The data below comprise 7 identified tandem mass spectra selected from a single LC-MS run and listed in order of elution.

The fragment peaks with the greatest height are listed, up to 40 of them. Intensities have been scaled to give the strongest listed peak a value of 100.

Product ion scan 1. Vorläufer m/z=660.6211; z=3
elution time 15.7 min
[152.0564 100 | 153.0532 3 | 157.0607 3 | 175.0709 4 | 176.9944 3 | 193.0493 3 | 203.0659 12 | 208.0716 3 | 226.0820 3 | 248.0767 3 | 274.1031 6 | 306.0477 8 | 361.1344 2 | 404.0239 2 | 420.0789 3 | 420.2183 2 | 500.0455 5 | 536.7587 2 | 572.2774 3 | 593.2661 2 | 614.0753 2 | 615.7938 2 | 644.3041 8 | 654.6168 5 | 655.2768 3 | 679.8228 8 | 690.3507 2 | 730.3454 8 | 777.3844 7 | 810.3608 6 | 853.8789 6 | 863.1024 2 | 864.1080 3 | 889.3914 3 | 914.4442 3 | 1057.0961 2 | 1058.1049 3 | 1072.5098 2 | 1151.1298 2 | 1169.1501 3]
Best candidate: SDASC[Carbamidomethyl]TAGSAGTHSNGVSTGR (99%)
Molecular formula: C74H122N28O34S
Mass error: +0.8 ppm
Cleavages seen: 13 of 20
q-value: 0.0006
Peaks accounted for: a2+ at 175.07; b2+ at 203.07; b3+ at 274.10; b4+ at 361.13; y4+ at 420.22; y11++ at 536.76; y12++ at 572.28; y19+++ at 593.27; y13++ at 615.79; y14++ at 644.30; precursor-H2O+++ at 654.62; y15++ at 679.82; y7+ at 690.35; y16++ at 730.35; y8+ at 777.38; y17++ at 810.36; y18++ at 853.88; y19++ at 889.39; y9+ at 914.44; y11+ at 1072.51

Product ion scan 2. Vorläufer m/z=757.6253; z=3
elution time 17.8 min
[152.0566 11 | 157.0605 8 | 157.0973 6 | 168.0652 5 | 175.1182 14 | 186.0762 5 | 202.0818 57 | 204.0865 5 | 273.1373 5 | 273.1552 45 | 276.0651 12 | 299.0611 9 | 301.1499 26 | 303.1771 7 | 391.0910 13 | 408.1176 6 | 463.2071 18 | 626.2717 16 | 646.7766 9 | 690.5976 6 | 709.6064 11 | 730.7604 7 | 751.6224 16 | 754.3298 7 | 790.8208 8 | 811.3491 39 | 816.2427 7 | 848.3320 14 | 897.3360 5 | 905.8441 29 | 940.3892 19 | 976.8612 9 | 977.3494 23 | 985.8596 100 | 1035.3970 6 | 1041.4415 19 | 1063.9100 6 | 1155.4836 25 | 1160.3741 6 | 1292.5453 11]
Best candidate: SGGVC[Carbamidomethyl]DDC[Carbamidomethyl]QHNTEGQYC[Carbamidomethyl]QR (99%)
Molecular formula: C86H131N31O36S3
Mass error: +0.2 ppm
Cleavages seen: 16 of 18
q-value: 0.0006
Peaks accounted for: GV internal at 157.10; y1+ at 175.12; b3+ at 202.08; a4+ at 273.16; C[Carbamidomethyl]D internal at 276.07; b4+ at 301.15; y2+ at 303.18; C[Carbamidomethyl]DD internal at 391.09; y3+ at 463.21; y4+ at 626.27; y10++ at 646.78; y16+++ at 690.60; y17+++ at 709.61; b13++ at 730.76; precursor-H2O+++ at 751.62; y5+ at 754.33; y12++ at 790.82; y6+ at 811.35; y13++ at 848.33; y14-NH3++ at 897.34; y14++ at 905.84; y7+ at 940.39; y15-H2O++ at 976.86; y15-NH3++ at 977.35; y15++ at 985.86; y16++ at 1035.40; y8+ at 1041.44; y17++ at 1063.91; y9+ at 1155.48; y10+ at 1292.55

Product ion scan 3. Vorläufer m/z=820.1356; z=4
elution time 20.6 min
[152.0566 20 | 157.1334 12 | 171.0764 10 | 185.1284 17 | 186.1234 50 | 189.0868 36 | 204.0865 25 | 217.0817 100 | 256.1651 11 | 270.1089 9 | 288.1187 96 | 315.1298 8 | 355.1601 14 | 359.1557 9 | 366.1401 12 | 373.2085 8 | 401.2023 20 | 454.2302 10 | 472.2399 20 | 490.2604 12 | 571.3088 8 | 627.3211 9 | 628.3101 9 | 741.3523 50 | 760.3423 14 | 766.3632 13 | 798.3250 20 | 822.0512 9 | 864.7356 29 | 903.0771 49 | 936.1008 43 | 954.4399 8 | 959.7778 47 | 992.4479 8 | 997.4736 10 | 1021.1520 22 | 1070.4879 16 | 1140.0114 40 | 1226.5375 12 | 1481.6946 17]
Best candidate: SEALAVDGAGKPGAEEAQDPEGKGEQEHSQQK (90%)
Molecular formula: C134H213N41O55
Mass error: +0.1 ppm
Cleavages seen: 13 of 31
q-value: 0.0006
Peaks accounted for: AL-CO internal at 157.13; AL internal at 185.13; GK internal at 186.12; a2+ at 189.09; b2+ at 217.08; ALA internal at 256.17; b3-H2O+ at 270.11; b3+ at 288.12; AQD internal at 315.13; PGAE internal at 355.16; a4+ at 373.21; b4+ at 401.20; b5-H2O+ at 454.23; b5+ at 472.24; y4+ at 490.26; b6+ at 571.31; y5+ at 627.32; y11++ at 628.31; y13++ at 741.35; y21+++ at 760.34; y23+++ at 822.05; y25+++ at 864.74; y26+++ at 903.08; y27+++ at 936.10; y28+++ at 959.78; y29+++ at 997.47; y30+++ at 1021.15; y9+ at 1070.49; y21++ at 1140.01; y13+ at 1481.69

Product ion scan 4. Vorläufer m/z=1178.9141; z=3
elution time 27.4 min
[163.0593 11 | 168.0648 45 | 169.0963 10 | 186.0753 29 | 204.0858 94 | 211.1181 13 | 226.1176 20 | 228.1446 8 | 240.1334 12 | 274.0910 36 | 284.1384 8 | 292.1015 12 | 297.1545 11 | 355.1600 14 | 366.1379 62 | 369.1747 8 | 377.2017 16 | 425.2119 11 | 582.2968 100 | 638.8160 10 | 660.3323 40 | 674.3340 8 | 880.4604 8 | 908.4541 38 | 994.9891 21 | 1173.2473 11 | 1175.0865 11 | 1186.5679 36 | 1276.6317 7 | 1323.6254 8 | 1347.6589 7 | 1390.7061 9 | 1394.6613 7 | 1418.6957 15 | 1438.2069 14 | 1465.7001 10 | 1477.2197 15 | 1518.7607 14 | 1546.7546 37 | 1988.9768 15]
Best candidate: ARPAADPTGAPAAEAAQPQAQVAAHPEQTAPWTEK (90%)
Molecular formula: C153H236N46O51
Mass error: -2.3 ppm
Cleavages seen: 13 of 34
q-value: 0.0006
Peaks accounted for: PA internal at 169.10; b2-NH3+ at 211.12; QP internal at 226.12; b2+ at 228.14; PAA internal at 240.13; PW internal at 284.14; AQP internal at 297.15; PEQ internal at 355.16; PAAE internal at 369.17; y3+ at 377.20; AQPQ internal at 425.21; b6+ at 582.30; b14++ at 638.82; y5+ at 660.33; b15++ at 674.33; a10+ at 880.46; b10+ at 908.45; y18++ at 994.99; precursor-NH3+++ at 1173.25; b25++ at 1175.09; y10+ at 1186.57; b14+ at 1276.63; y11+ at 1323.63; b15+ at 1347.66; a16+ at 1390.71; y12+ at 1394.66; b16+ at 1418.70; b30++ at 1438.21; y13+ at 1465.70; y29++ at 1477.22; a17+ at 1518.76; b17+ at 1546.75; y18+ at 1988.98

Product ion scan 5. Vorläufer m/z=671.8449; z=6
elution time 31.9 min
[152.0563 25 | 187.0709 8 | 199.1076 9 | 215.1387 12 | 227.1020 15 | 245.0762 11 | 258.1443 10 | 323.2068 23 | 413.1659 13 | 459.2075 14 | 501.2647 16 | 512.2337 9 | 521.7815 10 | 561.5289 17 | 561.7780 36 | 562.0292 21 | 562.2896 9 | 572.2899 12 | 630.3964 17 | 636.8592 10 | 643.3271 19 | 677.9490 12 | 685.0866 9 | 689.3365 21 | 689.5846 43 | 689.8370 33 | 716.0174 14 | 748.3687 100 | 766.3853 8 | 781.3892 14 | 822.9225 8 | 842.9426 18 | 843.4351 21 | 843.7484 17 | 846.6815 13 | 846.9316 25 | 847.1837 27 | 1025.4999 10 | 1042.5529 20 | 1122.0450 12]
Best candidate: LTDELAPPKPPLPEGEVPPPRPPPPEEKDEEFPEQK (90%)
Molecular formula: C183H281N43O59
Mass error: -1.3 ppm
Cleavages seen: 9 of 35
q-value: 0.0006
Peaks accounted for: b2+ at 215.14; y2-NH3+ at 258.14; PPK internal at 323.21; PEGE internal at 413.17; b4+ at 459.21; y4+ at 501.26; PEGEV internal at 512.23; b5+ at 572.29; PPKPPL internal at 630.40; b12++ at 636.86; b6+ at 643.33; y18+++ at 716.02; y19+++ at 748.37; y20+++ at 781.39; b16++ at 842.94; y19++ at 1122.05

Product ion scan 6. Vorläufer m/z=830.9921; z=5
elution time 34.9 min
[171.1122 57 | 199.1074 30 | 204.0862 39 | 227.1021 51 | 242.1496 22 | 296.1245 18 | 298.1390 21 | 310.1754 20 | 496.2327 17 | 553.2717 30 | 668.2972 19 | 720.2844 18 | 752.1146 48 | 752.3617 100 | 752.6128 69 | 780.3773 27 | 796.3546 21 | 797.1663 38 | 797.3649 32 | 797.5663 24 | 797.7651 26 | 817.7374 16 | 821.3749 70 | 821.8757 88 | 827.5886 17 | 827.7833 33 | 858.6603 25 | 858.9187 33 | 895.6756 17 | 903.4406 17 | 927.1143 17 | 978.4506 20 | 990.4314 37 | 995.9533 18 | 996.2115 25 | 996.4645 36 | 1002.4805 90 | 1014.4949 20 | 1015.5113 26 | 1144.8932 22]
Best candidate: AVASEDM[Oxidation]PESLPEAEQLLQQHAGIKDEIDGHQDSYQR (90%)
Molecular formula: C174H272N50O66S
Mass error: +1.3 ppm
Cleavages seen: 11 of 36
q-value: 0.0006
Peaks accounted for: b2+ at 171.11; b3+ at 242.15; PEA internal at 298.14; y4+ at 553.27; y5+ at 668.30; b7+ at 720.28; y6+ at 796.35; y21+++ at 817.74; precursor-NH3^5 at 827.59; precursor-NH3^5 13C at 827.78; y23+++ at 903.44; y24+++ at 927.11; y8+ at 990.43; y26+++ at 1002.48

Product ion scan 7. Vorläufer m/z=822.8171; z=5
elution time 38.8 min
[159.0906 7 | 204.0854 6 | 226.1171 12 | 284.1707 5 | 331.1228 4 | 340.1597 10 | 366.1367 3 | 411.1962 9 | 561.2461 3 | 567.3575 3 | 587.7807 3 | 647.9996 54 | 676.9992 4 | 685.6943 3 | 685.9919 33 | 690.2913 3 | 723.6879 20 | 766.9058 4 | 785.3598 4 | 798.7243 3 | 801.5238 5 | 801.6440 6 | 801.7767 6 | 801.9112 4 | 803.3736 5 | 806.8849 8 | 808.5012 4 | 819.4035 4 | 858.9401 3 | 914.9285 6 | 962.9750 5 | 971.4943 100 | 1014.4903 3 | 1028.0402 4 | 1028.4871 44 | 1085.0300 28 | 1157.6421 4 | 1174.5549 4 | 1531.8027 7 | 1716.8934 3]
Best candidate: STDKEEIKDQPQNVSENLLPQNAPNYWYLQGLIHK (90%)
Molecular formula: C183H281N49O59
Mass error: -0.1 ppm
Cleavages seen: 15 of 34
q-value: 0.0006
Peaks accounted for: immonium W at 159.09; QP internal at 226.12; y2+ at 284.17; SEN internal at 331.12; PQN internal at 340.16; PQNA internal at 411.20; b5+ at 561.25; y5+ at 567.36; b10++ at 587.78; y16+++ at 648.00; y17+++ at 685.69; b18+++ at 685.99; b6+ at 690.29; b19+++ at 723.69; b7-H2O+ at 785.36; b21+++ at 798.72; y13++ at 801.91; b7+ at 803.37; b14++ at 806.88; y7+ at 808.50; precursor-NH3^5 at 819.40; y14++ at 858.94; b16++ at 914.93; y16-NH3++ at 962.98; y16++ at 971.49; y17++ at 1028.04; b18++ at 1028.49; b19++ at 1085.03; y9+ at 1157.64; b10+ at 1174.55; y12+ at 1531.80; y14+ at 1716.89

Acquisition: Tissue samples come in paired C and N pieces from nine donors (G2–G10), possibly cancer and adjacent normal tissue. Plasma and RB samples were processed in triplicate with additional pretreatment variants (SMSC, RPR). Digestion was done with trypsin. MS/MS fragmentation: HCD.